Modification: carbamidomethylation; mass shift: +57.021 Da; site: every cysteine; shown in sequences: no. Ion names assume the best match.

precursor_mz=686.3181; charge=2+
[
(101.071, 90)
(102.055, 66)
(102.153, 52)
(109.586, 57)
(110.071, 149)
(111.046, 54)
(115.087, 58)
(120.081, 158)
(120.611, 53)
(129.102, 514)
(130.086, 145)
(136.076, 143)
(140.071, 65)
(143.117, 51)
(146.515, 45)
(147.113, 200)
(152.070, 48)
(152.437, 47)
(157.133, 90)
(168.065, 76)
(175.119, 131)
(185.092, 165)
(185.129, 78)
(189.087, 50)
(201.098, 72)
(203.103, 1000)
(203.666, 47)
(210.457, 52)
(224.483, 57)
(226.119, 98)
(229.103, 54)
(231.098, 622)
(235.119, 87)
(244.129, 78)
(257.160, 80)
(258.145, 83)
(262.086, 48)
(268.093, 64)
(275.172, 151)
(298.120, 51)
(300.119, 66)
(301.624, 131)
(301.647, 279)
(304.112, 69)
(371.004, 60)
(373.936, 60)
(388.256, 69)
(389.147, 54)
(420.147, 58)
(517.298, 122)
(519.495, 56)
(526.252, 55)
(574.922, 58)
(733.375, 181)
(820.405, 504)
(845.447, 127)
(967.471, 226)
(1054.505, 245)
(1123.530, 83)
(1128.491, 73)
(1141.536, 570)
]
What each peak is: 147.113 y1 +K, 275.172 y2 +Q, 388.256 y3 +L, 517.298 y4 +E, 733.375 y6 +SE, 820.405 y7 +S, 967.471 y8 +F, 1054.505 y9 +S, 1141.536 y10 +S, 231.098 b2 +TE, 129.102 y1-H2O, 130.086 y1-NH3, 257.160 y2-H2O, 258.145 y2-NH3, 1123.530 y10-H2O, 300.119 b3-H2O, 203.103 a2, 304.112 internal ESS, 101.071 imm. Q, 102.055 imm. E, 120.081 imm. F
Call: TESSFSSEELQK, 0.99
Mods: none
Precursor mass error: +1.1 ppm
Share of listed intensity explained: 63%
Cleavages seen: 9 of 11

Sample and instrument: Taxonomy: Xenopus laevis. The sample: material: calvaria bone (frontoparietal); time: stage NF60 (metamorphic tadpole). Proteins were subjected to digestion with trypsin. Run on Q Exactive HF-X, fragmented with HCD.